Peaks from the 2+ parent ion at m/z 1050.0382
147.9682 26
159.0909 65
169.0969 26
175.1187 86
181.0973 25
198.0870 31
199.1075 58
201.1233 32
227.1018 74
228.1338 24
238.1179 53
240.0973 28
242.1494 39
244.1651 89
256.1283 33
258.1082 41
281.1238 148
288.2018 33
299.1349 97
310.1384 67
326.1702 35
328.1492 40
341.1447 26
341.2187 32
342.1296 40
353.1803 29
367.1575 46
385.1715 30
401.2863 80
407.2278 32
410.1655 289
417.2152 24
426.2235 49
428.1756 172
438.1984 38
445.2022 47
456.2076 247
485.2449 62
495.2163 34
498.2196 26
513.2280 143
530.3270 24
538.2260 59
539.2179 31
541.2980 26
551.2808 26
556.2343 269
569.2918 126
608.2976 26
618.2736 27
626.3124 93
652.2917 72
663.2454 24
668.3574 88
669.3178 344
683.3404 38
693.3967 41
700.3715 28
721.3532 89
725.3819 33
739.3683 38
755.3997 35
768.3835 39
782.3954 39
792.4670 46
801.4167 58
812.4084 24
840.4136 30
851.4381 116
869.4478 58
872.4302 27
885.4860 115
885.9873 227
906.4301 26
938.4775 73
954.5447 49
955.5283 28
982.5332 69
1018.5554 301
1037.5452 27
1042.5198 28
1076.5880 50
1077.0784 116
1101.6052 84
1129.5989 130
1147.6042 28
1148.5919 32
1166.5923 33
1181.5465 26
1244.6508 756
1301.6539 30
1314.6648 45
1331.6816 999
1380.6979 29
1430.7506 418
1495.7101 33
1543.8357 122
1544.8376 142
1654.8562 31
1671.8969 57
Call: [Carbamyl]-GPTEQLVSPEPEVYEILR
Est. probability: 85%
Close rivals: n/a
PTMs: carbamylation on the N-terminus
Elemental formula: C93H147N23O32
Calculated monoisotopic mass: 2098.0582 Da
Matched intensity: 67%
Cleavages seen: 15 of 17
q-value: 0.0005
From protein: Protein phosphatase 1B (Ppm1b, P35815)
Protein positions: 214-231
Peak assignments:
ion	m/z
y1	175.1187
int PT-H2O	181.0973
b2	198.0870
int PT	199.1075
int PE	227.1018
int EQ-H2O	240.0973
int QL	242.1494
int EQ	258.1082
b3-H2O	281.1238
y2	288.2018
b3	299.1349
int PTE-H2O	310.1384
int PEV	326.1702
int PTE	328.1492
int QLV	341.2187
y3	401.2863
b4-H2O	410.1655
b4	428.1756
int PTEQ	456.2076
y4	530.3270
b5-H2O	538.2260
b5	556.2343
int PTEQL	569.2918
int PEVYE	618.2736
b6-NH3	652.2917
int PTEQLV	668.3574
b6	669.3178
y5	693.3967
b7	768.3835
y6	792.4670
y8	1018.5554
y9-H2O	1129.5989
y9	1147.6042
y10	1244.6508
y11-NH3	1314.6648
y11	1331.6816
y12	1430.7506
y13	1543.8357
y13 13C	1544.8376
y14-NH3	1654.8562
y14	1671.8969

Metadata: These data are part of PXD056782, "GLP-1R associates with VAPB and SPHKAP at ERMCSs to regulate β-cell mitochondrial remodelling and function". The biological source of the sample is Rattus norvegicus. Recorded for this sample: material: beta cell line (insulinoma cells); extract: anti-FLAG co-immunoprecipitate, on-bead tryptic digest. The peptides come from proteins digested with trypsin. The spectra come from Q Exactive, and fragmentation was by HCD.